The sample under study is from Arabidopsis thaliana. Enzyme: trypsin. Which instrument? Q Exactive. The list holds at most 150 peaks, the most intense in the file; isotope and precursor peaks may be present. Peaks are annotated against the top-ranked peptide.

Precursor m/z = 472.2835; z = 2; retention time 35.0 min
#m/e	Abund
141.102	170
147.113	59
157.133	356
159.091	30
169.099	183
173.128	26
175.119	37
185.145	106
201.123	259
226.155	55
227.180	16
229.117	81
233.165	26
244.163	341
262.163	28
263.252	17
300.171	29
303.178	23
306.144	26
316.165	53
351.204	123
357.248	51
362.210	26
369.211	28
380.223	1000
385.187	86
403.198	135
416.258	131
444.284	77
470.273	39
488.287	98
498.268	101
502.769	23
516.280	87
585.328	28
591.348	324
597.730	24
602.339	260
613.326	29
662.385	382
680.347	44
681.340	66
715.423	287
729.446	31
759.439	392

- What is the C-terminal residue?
  Lysine (K)

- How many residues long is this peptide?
  The peptide has 9 residues.

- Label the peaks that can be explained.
  147.113 y1 +K; 244.163 y2 +P; 357.248 y3 +L; 444.284 y4 +S; 591.348 y5 +F; 662.385 y6 +A; 759.439 y7 +P; 380.223 y7++; 226.155 y2-H2O; 157.133 a2; 173.128 internal SL-CO; 201.123 internal SL; 306.144 internal AFS; 316.165 internal PAF; 403.198 internal PAFS; 516.280 internal PAFSL

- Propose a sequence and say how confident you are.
  ALPAFSLPK 0.99